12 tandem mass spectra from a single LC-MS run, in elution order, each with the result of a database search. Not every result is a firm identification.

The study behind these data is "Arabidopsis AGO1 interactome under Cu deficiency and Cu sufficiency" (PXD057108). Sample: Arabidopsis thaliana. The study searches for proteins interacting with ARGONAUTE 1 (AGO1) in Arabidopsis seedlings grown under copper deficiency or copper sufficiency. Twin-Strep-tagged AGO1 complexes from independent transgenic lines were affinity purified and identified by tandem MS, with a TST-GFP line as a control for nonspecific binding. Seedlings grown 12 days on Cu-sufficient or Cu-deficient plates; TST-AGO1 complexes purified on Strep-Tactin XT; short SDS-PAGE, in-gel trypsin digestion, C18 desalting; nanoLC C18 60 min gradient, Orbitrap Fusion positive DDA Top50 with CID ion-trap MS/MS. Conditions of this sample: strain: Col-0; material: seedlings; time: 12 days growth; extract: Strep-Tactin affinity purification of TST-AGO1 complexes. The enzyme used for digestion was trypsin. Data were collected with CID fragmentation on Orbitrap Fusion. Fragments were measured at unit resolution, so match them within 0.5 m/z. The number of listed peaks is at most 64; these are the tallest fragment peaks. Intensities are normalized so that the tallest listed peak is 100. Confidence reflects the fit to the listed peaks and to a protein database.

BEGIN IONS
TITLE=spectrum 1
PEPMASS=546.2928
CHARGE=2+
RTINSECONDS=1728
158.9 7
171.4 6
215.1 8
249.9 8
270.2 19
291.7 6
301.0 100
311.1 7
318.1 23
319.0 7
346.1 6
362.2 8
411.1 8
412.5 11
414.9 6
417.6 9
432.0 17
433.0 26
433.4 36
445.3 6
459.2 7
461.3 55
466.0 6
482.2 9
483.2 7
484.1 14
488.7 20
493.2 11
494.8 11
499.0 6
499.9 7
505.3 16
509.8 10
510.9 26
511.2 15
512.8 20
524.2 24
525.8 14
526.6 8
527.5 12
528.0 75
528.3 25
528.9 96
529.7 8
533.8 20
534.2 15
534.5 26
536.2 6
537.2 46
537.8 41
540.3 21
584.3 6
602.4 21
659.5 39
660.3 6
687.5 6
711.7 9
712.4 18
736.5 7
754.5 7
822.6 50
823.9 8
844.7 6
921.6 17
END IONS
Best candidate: AVVYGPEASAK (0.85)
Annotation: [(505.3, "y5"), (602.4, "y6 +P"), (659.5, "y7 +G"), (822.6, "y8 +Y"), (921.6, "y9 +V"), (461.3, "y9++"), (510.9, "y10++ +V"), (270.2, "b3 +AVV"), (433.4, "b4 +Y"), (537.2, "precursor-H2O++"), (660.3, "y7 13C")]

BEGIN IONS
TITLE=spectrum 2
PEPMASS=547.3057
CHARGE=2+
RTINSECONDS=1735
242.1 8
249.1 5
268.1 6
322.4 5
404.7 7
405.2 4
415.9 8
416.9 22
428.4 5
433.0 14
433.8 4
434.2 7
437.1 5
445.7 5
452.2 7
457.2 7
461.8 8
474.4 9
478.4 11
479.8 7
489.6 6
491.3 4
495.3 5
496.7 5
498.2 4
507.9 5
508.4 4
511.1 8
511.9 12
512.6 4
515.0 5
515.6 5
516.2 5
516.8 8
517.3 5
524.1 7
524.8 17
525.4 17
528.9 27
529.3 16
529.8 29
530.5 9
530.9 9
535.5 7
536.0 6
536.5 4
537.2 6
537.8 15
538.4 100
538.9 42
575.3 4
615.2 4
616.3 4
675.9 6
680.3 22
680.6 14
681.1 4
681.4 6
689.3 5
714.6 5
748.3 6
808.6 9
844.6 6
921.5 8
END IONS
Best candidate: ATLKSDGVFR (0.85)
Annotation: [(322.4, "y2 +FR"), (478.4, "y4 +GV"), (680.3, "y6 +SD"), (808.6, "y7 +K"), (921.5, "y8 +L"), (511.9, "y9++ +T"), (616.3, "b6"), (575.3, "y5-H2O"), (538.4, "precursor-H2O++")]

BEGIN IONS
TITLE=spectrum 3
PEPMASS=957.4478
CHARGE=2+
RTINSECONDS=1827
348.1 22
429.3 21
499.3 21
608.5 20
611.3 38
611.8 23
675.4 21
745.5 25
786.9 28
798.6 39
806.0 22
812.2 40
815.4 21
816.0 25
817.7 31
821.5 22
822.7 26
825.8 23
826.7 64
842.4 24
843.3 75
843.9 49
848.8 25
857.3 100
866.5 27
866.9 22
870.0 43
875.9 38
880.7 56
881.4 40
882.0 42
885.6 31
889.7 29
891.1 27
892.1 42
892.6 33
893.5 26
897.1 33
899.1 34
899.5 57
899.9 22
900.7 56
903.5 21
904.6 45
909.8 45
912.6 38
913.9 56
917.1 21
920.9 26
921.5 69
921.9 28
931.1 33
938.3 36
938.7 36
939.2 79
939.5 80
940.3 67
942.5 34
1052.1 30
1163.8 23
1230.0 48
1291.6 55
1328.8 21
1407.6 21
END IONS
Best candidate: unidentified

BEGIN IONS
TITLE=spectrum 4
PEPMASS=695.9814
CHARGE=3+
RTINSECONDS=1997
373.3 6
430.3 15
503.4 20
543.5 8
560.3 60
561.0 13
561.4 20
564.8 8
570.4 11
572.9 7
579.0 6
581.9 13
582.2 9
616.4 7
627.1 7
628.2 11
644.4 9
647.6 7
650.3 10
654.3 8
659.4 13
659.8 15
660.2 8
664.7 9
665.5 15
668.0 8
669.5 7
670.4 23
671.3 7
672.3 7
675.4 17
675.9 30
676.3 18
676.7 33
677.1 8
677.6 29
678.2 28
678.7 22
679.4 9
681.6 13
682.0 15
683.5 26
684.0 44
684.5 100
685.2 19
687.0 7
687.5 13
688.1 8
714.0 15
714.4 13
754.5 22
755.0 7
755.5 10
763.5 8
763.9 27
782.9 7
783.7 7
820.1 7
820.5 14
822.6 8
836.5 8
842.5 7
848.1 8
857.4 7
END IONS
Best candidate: no confident match

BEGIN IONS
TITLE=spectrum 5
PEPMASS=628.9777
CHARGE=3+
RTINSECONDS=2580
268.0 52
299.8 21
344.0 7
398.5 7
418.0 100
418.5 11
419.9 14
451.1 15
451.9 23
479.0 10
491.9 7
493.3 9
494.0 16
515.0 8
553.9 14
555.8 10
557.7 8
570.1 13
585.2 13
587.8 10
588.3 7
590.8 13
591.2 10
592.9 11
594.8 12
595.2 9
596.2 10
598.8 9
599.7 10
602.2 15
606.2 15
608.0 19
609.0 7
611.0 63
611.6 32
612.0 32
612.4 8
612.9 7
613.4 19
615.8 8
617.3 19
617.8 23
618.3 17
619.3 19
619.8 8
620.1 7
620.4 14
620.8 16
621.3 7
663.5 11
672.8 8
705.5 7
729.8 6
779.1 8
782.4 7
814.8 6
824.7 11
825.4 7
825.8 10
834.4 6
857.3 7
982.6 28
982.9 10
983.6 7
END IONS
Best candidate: unidentified

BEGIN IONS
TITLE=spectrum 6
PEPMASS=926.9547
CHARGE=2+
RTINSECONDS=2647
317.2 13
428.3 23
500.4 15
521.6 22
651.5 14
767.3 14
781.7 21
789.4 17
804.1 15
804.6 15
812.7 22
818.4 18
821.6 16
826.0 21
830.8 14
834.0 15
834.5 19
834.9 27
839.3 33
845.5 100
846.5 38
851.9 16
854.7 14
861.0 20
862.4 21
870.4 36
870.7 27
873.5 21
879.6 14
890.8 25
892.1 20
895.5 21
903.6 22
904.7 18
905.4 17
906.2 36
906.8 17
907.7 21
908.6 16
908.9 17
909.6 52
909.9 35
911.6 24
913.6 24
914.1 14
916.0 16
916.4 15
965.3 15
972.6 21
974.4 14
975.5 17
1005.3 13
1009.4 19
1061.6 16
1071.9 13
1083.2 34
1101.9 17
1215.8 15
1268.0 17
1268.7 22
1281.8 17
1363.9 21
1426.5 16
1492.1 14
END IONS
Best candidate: SC[Carbamidomethyl]FEDNKC[Carbamidomethyl]LISAPALK (0.90)
Annotation: [(428.3, "y4"), (812.7, "y8"), (972.6, "y9 +C[Carbamidomethyl]")]

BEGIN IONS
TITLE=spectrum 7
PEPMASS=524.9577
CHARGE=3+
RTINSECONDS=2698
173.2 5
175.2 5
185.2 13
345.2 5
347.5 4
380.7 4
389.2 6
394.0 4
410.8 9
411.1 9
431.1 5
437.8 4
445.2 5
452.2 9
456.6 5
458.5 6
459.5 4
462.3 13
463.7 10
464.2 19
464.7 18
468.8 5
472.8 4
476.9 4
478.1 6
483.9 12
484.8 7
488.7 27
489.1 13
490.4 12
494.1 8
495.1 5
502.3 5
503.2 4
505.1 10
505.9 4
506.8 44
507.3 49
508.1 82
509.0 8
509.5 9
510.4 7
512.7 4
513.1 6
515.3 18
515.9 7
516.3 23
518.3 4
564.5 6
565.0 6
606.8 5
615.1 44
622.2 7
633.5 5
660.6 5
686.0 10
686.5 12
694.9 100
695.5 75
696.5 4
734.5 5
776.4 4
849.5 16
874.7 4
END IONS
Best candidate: none found

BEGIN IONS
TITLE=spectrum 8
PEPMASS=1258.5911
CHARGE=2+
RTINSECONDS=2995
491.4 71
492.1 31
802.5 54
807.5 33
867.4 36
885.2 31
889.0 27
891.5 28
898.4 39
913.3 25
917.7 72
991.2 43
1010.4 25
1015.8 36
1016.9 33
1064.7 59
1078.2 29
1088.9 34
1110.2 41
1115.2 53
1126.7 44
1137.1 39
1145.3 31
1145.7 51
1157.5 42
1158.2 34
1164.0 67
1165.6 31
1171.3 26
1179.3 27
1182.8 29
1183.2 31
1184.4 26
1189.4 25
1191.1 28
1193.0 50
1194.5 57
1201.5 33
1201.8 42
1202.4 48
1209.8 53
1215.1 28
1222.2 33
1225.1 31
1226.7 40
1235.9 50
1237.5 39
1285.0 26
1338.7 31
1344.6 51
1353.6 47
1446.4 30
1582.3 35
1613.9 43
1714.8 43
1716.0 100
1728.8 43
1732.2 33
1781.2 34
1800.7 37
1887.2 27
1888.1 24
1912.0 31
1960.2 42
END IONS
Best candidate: none found

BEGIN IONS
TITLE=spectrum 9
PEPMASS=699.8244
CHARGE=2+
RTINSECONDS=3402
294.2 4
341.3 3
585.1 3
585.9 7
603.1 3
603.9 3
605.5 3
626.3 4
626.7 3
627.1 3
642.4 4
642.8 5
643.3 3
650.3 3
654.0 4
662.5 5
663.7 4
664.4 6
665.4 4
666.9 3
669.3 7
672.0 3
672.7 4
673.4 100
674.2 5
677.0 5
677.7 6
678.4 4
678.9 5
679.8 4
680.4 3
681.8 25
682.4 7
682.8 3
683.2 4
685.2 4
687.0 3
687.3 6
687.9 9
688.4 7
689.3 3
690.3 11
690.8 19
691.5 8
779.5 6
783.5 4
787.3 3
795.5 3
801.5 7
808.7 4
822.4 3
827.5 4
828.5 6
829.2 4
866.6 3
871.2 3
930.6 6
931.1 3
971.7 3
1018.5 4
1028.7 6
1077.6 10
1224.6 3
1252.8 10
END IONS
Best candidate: no confident match

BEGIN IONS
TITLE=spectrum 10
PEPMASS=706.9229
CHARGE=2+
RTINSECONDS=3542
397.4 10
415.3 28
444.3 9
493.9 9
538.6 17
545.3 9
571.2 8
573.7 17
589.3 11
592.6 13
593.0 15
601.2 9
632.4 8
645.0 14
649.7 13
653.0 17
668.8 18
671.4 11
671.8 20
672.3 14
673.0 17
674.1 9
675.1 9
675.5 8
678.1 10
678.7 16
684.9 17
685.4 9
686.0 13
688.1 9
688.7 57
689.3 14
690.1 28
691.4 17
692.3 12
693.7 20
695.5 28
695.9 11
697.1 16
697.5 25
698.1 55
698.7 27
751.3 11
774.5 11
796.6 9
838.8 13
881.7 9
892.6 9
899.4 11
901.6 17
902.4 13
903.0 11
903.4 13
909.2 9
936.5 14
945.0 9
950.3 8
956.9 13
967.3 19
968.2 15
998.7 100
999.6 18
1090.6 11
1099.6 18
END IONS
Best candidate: LSLTPGSVLLVEGK (0.45)
Annotation: [(545.3, "y5"), (901.6, "y9"), (998.7, "y10 +P"), (1099.6, "y11 +T"), (415.3, "b4"), (397.4, "b4-H2O"), (698.1, "precursor-H2O++"), (999.6, "y10 13C")]

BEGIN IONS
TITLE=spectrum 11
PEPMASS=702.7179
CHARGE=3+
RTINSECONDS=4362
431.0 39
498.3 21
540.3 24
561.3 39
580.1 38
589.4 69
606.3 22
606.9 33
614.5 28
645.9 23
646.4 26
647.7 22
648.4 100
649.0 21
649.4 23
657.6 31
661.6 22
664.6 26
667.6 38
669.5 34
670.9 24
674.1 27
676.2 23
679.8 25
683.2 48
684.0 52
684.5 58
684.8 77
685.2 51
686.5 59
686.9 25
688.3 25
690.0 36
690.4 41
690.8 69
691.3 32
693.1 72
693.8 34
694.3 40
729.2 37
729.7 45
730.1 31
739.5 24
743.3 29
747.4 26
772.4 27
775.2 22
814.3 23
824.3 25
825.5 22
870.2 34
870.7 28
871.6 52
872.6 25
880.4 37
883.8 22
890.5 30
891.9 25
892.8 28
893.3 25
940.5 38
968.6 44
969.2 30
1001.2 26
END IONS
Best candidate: unknown

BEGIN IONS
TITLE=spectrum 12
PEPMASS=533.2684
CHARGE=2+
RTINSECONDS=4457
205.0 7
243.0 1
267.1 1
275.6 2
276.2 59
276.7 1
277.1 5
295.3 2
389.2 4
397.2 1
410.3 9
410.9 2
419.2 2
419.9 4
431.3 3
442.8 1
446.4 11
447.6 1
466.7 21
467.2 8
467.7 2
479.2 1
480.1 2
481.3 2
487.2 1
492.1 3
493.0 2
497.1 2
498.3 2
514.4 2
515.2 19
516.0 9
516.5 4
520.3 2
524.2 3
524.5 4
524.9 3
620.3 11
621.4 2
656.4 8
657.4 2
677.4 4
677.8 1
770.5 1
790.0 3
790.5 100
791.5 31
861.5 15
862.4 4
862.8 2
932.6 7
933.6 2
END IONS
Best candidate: no confident match